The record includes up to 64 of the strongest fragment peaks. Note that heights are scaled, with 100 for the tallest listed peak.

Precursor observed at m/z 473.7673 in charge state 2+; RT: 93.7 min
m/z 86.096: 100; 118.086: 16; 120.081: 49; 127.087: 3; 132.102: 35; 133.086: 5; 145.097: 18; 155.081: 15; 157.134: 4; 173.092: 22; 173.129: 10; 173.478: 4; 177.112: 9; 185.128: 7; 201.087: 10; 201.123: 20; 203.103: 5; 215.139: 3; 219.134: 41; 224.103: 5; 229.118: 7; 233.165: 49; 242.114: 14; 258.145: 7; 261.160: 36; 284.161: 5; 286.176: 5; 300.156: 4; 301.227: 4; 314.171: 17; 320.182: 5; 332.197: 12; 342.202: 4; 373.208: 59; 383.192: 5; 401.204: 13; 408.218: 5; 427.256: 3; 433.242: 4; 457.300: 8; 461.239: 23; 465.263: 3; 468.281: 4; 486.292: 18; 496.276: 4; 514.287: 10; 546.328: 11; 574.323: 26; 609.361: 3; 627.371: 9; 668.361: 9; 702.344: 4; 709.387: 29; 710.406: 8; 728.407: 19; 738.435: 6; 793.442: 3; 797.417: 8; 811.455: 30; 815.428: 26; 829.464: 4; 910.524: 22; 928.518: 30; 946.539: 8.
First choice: FLAELPGSL (very high)
PTMs: none
Monoisotopic mass: 945.5171 Da
Precursor error: +3.1 ppm
Share of listed intensity explained: 66%
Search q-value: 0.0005
Protein's organism: Homo sapiens
Neutral mass: 945.520 Da
Stretches of unproven order: F1-L2, P6-G7
Peak labels: 86.096 -> imm(L/I), 120.081 -> imm(F), 127.087 -> int PG-CO, 132.102 -> y(1), 155.081 -> int PG, 157.134 -> int LA-CO, 173.092 -> int AE-CO, 185.128 -> int LA, 201.087 -> int AE, 201.123 -> y(2)-H2O, 219.134 -> y(2), 224.103 -> int PGS-H2O, 233.165 -> a(2), 242.114 -> int PGS, 258.145 -> y(3)-H2O, 261.160 -> b(2), 314.171 -> int LAE, 332.197 -> b(3), 373.208 -> y(4), 427.256 -> int LAEL, 433.242 -> a(4), 461.239 -> b(4), 468.281 -> y(5)-H2O, 486.292 -> y(5), 546.328 -> a(5), 574.323 -> b(5), 668.361 -> y(7)-H2O, 797.417 -> b(8)-H2O, 815.428 -> b(8)

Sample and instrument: Sampled organism(s): Homo sapiens. Recorded for this sample: run type: fraction series; strain: SK-N-MC expressing HLA-A*02:01; material: cells; health: Ewing sarcoma; treatment: untreated; extract: HLA class I peptides (bb7.2 immunoprecipitation); fraction: 9. The peptides were not produced by a protease digestion step. The experiment used Orbitrap Fusion as its mass spectrometer.